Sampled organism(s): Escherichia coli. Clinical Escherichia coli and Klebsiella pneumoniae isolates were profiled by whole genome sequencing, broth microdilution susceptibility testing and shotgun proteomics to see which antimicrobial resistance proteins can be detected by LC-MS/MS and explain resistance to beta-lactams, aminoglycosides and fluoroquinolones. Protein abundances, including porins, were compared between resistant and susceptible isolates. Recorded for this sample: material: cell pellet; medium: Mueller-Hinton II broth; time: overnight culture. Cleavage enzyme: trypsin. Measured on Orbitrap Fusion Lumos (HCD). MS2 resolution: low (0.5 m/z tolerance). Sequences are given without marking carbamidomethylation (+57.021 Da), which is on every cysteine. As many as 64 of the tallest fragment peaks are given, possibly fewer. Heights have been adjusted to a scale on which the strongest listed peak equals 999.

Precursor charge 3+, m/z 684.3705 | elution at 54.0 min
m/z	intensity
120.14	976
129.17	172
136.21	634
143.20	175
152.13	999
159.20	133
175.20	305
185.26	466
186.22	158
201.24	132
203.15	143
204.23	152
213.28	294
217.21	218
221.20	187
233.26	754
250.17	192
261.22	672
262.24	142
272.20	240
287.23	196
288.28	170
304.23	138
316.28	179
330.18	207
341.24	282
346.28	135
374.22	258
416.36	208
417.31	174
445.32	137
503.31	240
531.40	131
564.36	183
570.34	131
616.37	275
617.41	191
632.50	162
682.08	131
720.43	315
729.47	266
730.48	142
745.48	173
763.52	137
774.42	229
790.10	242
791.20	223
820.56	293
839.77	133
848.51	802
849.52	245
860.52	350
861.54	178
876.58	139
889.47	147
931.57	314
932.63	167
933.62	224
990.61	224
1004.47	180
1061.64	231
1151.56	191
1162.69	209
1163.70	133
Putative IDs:
1. FLIVTDEATANMLTDKLR (0.90)
PTMs: none | Chemical formula: C90H151N23O29S | Theoretical neutral mass: 2050.0769 Da | Precursor error: +6.2 ppm | Explained intensity: 33% | Cleavages seen: 11 of 17 | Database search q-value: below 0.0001 | Protein: tRNA-modifying protein YgfZ (ygfZ, Q8XD41) | Residues: 161-178 | Organism: Escherichia coli | Precursor neutral mass: 2050.090 Da | Order not fixed by the main ion series: F1-L2, T5-D6, E7-A8, T9-N11, T14-D15
Fragment annotation: 120.14 (immonium F), 175.20 (y1), 233.26 (a2), 261.22 (b2), 288.28 (y2), 346.28 (a3), 374.22 (b3), 416.36 (y3), 632.50 (y5), 682.08 (y12++), 745.48 (y6), 790.10 (y14++), 839.77 (y15++), 876.58 (y7), 889.47 (b8), 990.61 (y8 or b9), 1061.64 (y9 or b10), 1162.69 (y10), 1163.70 (y10 iso1)